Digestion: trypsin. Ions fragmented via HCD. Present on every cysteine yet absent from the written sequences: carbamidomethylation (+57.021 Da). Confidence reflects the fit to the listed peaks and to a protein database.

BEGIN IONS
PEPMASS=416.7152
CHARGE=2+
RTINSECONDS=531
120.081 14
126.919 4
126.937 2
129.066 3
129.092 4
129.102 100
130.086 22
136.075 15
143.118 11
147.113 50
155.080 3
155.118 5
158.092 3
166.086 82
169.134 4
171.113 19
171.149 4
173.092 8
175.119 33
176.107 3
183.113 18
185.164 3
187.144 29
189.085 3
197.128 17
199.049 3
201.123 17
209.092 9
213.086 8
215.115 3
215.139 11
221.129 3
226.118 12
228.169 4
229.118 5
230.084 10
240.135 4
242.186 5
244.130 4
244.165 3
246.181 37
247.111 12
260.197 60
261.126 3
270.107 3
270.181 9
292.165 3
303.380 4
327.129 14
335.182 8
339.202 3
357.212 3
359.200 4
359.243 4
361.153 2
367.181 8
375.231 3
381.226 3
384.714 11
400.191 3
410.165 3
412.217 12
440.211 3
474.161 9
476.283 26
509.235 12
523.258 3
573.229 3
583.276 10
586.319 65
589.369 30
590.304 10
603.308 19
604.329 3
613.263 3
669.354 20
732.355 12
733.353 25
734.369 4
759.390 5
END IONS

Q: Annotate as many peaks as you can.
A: 129.102 -> y1-H2O+; 130.086 -> y1-NH3+; 147.113 -> y1+; 183.113 -> b2-CH4SO+; 240.135 -> b3-CH4SO+; 242.186 -> y2-H2O+; 247.111 -> b2+; 260.197 -> y2+; 270.107 -> internal GPD; 327.129 -> internal GGPD; 335.182 -> y7-CH4SO++; 357.212 -> y3-H2O+; 361.153 -> b4+; 367.181 -> y7++; 384.714 -> parent-CH4SO++; 509.235 -> b6-CH4SO+; 573.229 -> b6+; 586.319 -> y6+; 669.354 -> y7-CH4SO+; 733.353 -> y7+

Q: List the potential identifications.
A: VM(+15.99)GGPDIK
Confidence in the match: secure